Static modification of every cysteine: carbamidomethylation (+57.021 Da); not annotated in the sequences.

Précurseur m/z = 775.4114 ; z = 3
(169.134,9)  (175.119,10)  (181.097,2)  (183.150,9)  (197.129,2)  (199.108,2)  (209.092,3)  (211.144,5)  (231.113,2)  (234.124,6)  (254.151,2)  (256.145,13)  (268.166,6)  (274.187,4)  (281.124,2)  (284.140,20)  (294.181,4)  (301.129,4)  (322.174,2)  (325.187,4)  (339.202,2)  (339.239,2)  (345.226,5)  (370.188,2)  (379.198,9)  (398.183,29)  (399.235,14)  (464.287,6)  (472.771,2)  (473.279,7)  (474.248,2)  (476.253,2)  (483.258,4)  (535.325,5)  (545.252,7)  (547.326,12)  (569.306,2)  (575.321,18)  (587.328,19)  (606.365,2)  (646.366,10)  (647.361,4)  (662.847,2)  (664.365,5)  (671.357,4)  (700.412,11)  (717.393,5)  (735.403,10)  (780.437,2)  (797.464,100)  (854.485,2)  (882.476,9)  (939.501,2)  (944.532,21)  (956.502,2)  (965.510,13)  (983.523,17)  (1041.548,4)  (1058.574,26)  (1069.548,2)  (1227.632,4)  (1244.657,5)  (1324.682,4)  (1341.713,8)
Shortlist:
- EPLGPVAAFTPWNFPINQAVR [0.99]
Modified residues: none; Chemical formula: C110H162N28O28; Monoisotopic mass: 2323.2113 Da; Error: +0.4 ppm; Backbone bonds with an ion: 14 of 20; Protein match: Succinate semialdehyde dehydrogenase (Pden_4416, A1BAD6); Residues: 140-160; Organism: Paracoccus denitrificans
Annotation: 169.134 -> int PV-CO | 175.119 -> y1 | 183.150 -> int PL-CO | 197.129 -> int PV | 199.108 -> a2 | 209.092 -> b2-H2O | 211.144 -> int PL | 254.151 -> int GPV | 256.145 -> int PW-CO | 268.166 -> int PLG | 274.187 -> y2 | 284.140 -> int PW | 301.129 -> int WN | 322.174 -> b3-H2O | 325.187 -> int PIN | 339.202 -> int PVAA | 345.226 -> y3 | 379.198 -> b4-H2O | 398.183 -> int PWN | 399.235 -> y7^2 | 464.287 -> int PLGPV | 472.771 -> y8^2 | 473.279 -> y4 | 476.253 -> b5-H2O | 535.325 -> int PLGPVA | 545.252 -> int PWNF | 575.321 -> b6-H2O | 587.328 -> y5 | 662.847 -> y11-NH3^2 | 664.365 -> b7 | 671.357 -> y11^2 | 700.412 -> y6 | 717.393 -> b8-H2O | 735.403 -> b8 | 780.437 -> y7-NH3 | 797.464 -> y7 | 882.476 -> b9 | 944.532 -> y8 | 965.510 -> b10-H2O | 983.523 -> b10 | 1041.548 -> y9-NH3 | 1058.574 -> y9 | 1227.632 -> y10-NH3 | 1244.657 -> y10 | 1324.682 -> y11-NH3 | 1341.713 -> y11

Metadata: Sample organism: Paracoccus denitrificans PD1222. Experimental condition: strain: PD1222; material: cells; time: mid-exponential phase; extract: SDS lysate, tryptic peptides (SP3). The protein sample was treated with trypsin for digestion. The spectra were recorded on Q Exactive.